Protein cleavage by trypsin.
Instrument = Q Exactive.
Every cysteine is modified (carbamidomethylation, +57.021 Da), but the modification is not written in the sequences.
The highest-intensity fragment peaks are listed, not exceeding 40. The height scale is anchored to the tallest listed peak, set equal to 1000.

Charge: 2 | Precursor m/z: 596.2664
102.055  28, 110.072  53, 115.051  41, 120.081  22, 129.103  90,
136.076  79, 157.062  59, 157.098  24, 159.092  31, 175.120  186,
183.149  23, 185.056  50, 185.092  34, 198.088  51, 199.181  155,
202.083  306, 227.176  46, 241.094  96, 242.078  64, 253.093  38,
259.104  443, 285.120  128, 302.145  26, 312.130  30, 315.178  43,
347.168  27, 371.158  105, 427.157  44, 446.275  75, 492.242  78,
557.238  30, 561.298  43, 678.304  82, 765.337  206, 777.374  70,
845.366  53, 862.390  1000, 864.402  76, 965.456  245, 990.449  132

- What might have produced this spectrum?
  SNGAPSGEWMR - high, 99%

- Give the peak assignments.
  862.39: y7 | 259.10: b3 | 202.08: b2 | 765.34: y6 | 175.12: y1 | 990.45: y9 | 371.16: internal PSGE | 241.09: b3-H2O | 678.30: y5 | 492.24: y3 | 242.08: b3-NH3 | 845.37: y7-NH3 | 185.06: b2-NH3 | 185.09: internal PS | 159.09: W immonium | 312.13: b4-H2O | 557.24: internal PSGEW | 102.06: E immonium | 157.10: internal PS-CO
Likely also present: LLTSSEDSALR, charge 2, m/z 596.32; its peaks: 227.18: b2 | 446.28: y4 | 561.30: y5 | 777.37: y7 | 965.46: y9